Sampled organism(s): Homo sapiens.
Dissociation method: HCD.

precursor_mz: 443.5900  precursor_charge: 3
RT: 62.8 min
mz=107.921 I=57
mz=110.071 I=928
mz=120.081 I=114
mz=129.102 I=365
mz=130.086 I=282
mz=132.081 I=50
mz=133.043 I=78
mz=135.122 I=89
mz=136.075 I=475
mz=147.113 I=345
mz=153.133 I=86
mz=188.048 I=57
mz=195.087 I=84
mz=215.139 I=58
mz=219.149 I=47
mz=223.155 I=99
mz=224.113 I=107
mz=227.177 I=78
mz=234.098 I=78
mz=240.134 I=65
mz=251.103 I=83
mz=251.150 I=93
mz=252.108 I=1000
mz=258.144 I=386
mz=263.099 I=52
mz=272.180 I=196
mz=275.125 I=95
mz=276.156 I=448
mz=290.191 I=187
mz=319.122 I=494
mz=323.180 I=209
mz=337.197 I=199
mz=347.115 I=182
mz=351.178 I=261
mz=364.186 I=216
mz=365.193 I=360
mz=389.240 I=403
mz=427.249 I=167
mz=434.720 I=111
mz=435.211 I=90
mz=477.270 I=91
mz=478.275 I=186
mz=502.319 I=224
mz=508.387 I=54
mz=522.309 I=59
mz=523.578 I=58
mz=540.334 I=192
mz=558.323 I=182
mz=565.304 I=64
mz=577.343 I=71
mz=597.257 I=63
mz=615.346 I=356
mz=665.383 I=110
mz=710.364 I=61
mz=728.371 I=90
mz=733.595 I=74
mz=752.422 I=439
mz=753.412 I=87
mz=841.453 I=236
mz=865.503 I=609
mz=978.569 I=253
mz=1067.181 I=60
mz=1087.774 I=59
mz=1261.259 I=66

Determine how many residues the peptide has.
12 residues.

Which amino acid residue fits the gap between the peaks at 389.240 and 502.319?
The difference is 113.079, which corresponds to leucine or isoleucine (L/I), residue mass 113.084.

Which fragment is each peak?
147.113 (y1); 276.156 (y2); 389.240 (y3); 502.319 (y4); 665.383 (y5); 752.422 (y6); 865.503 (y7); 978.569 (y8); 558.323 (y9^2); 615.346 (y11^2); 351.178 (b4); 577.343 (b6); 130.086 (y1-NH3); 258.144 (y2-H2O); 129.102 (a2); 323.180 (a4); 195.087 (GH internal); 223.155 (HI-CO internal); 227.177 (IL internal); 251.103 (SY internal); 251.150 (HI internal); 252.108 (GGH internal); 364.186 (LSY internal); 365.193 (GGHI internal); 477.270 (ILSY internal); 110.071 (immonium H); 136.075 (immonium Y)

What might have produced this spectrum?
VGGHILSYLLEK
Confidence: 0.90
Other candidates: VGGHIISYLIEK, probability 0.05
These differ only by I and L, which have the same mass.